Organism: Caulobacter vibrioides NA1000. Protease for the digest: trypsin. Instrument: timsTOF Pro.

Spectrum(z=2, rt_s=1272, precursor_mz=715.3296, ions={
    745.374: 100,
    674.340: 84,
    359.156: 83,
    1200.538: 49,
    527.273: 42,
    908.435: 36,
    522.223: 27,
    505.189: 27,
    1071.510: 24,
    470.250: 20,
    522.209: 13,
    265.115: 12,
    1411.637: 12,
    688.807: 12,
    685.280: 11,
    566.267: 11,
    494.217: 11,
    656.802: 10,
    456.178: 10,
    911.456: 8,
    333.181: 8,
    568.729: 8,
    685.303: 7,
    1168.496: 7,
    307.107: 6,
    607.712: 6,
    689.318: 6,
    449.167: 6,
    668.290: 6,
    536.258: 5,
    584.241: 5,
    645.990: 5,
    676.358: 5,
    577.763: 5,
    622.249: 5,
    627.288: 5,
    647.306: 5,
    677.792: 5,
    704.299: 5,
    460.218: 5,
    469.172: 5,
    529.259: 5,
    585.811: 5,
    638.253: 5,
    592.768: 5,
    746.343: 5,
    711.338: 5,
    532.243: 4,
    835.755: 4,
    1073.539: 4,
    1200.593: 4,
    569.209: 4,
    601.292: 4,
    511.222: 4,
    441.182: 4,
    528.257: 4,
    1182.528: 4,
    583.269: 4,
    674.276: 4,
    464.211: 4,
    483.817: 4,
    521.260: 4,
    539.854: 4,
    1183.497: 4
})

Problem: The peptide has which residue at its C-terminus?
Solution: That is arginine (R).

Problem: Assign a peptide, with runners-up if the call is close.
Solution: {"TQEYYAFGHASR": "99%"}

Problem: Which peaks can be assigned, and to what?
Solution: b3 = 359.156; internal EYY = 456.178; y4 = 470.250; b4-NH3 = 505.189; b4 = 522.223; y5 = 527.273; y9++ = 536.258; internal QEYY = 584.241; y6 = 674.340; b5 = 685.280; y7 = 745.374; y8 = 908.435; y9 = 1071.510; b10 = 1168.496; y10-H2O = 1182.528; y10-NH3 = 1183.497; y10 = 1200.538

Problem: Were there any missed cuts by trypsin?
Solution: No missed cleavages.